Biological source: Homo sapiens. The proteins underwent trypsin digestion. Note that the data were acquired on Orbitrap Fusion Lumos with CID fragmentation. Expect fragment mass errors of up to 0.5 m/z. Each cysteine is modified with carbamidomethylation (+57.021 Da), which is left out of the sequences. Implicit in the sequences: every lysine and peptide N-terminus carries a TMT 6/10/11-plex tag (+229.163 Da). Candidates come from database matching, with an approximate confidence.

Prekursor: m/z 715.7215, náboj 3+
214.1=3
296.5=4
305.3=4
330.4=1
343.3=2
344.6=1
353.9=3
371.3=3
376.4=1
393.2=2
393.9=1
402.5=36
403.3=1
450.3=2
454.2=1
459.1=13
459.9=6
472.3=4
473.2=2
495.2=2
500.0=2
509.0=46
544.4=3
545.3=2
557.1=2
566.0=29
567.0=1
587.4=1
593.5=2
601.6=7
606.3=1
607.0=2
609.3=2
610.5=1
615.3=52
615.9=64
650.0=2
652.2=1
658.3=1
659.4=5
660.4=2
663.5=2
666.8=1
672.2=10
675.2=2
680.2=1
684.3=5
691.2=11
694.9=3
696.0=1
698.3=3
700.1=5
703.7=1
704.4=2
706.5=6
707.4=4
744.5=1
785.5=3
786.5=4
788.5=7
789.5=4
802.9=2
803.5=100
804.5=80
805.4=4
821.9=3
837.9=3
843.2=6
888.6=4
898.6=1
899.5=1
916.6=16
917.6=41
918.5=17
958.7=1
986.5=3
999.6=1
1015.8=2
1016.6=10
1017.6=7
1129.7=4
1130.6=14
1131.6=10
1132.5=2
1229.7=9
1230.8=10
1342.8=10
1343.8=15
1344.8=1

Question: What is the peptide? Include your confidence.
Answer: SNLDEEVNVIPPHTPVR 99%

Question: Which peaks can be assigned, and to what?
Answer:
803.5	y_7
615.3	y_11^2 or b_9^2
917.6	b_6
402.5	y_7^2
566.0	b_8^2
918.5	b_6+i
916.6	y_8
1130.6	b_8
459.1	y_8^2
1016.6	b_7
1342.8	b_10
1131.6	b_8+i
672.2	b_10^2
1229.7	b_9
1017.6	b_7+i
788.5	b_5
706.5	y_6
659.4	b_4
1129.7	y_10
472.3	y_4
786.5	y_7-17
305.3	y_5^2
789.5	b_5+i
785.5	y_7-18
544.4	b_3
371.3	y_3
353.9	y_6^2
660.4	b_4+i
1015.8	y_9